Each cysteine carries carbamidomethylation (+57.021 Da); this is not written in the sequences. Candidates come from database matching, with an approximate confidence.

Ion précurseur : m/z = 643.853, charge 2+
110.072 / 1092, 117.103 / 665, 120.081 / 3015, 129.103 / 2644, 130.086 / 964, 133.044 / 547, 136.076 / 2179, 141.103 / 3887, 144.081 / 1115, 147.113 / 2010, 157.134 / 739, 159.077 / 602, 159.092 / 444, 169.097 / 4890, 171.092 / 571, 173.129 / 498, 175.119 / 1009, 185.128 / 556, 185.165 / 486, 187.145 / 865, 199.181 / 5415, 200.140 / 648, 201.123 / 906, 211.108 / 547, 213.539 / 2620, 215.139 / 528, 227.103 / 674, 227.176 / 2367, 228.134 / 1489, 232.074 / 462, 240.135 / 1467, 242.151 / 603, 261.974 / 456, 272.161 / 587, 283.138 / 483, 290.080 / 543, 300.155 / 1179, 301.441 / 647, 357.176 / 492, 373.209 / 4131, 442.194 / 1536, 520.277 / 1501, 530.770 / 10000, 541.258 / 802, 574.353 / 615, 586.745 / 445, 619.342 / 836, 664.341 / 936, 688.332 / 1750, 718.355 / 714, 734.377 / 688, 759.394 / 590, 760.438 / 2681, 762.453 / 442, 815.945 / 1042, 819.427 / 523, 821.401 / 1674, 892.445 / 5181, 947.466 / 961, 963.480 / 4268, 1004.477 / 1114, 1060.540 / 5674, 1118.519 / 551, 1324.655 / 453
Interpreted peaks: 120.081 = imm. F, 129.103 = y1-H2O, 130.086 = y1-NH3, 141.103 = internal PA-CO, 147.113 = y1, 159.077 = internal AS, 169.097 = internal PA, 199.181 = a2, 227.103 = internal PE, 227.176 = b2, 240.135 = internal PAA, 373.209 = y3, 442.194 = internal PAASD, 520.277 = y4, 530.770 = y10++, 619.342 = y5, 734.377 = y6, 821.401 = y7, 892.445 = y8, 963.480 = y9, 1060.540 = y10
Sequence: ILPAASDVFPEK
Certainty: confident
PTMs: none; Calculated mass: 1285.6918 Da; Share of listed intensity explained: 63%; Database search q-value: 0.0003; From protein: Filamin-C isoform X1 (flncb, A0AC58J9J5); Location: 708-719; Precursor neutral mass: 1285.691 Da; Cleavage: one end was not made by the enzyme; Order not shown by the fragments: P10-E11

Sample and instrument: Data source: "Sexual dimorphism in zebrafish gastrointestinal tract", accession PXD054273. Species of origin: Danio rerio. Label-free proteomics of the zebrafish gastrointestinal tract to identify proteins underlying sexual dimorphism in digestion, absorption and drug metabolism. Conditions of this sample: material: gastrointestinal tract. The digesting enzyme was trypsin. Precursors were fragmented using HCD; instrument: Q Exactive HF.